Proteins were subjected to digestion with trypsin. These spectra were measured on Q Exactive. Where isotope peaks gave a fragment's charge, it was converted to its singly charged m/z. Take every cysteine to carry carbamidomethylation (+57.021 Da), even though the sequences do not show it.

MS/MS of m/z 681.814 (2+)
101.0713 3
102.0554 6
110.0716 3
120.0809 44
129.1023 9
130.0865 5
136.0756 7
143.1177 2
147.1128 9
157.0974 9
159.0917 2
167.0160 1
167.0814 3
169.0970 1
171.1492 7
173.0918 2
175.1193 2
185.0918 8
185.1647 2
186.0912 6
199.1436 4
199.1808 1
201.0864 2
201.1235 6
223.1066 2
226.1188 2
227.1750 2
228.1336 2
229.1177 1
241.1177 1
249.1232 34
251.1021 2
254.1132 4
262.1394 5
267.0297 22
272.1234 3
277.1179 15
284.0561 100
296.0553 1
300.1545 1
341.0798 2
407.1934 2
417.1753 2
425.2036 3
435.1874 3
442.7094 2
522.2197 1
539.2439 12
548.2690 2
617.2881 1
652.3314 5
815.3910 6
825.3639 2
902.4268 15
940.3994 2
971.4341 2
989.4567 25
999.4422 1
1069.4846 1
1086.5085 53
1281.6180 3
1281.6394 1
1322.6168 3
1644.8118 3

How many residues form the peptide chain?
Residue count: 11.

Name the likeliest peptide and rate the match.
FEPSSYINYDK
Reliability: 0.99
Other possibilities: nothing close

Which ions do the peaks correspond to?
147.1128: y1+, 262.1394: y2+, 425.2036: y3+, 539.2439: y4+, 652.3314: y5+, 815.3910: y6+, 902.4268: y7+, 989.4567: y8+, 1086.5085: y9+, 277.1179: b2+, 129.1023: y1-H2O+, 130.0865: y1-NH3+, 407.1934: y3-H2O+, 522.2197: y4-NH3+, 442.7094: y7-H2O++, 1069.4846: y9-NH3+, 249.1232: a2+, 157.0974: internal-PS-CO, 167.0814: internal-PS-H2O, 185.0918: internal-PS, 223.1066: internal-SY-CO, 228.1336: internal-IN, 251.1021: internal-SY, 254.1132: internal-PSS-H2O, 272.1234: internal-PSS, 435.1874: internal-PSSY, 548.2690: internal-PSSYI, 102.0554: Imm-E, 120.0809: Imm-F, 136.0756: Imm-Y

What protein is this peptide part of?
Aconitate hydratase, mitochondrial (aco2, Q6PEI6), residues 39 to 49.

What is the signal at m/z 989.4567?
The annotation at m/z 989.4567 is y8+, which stands for the last 8 residues (SSYINYDK), charge 1+.

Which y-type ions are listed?
y1, y2, y3, y4, y5, y6, y7, y8 and y9.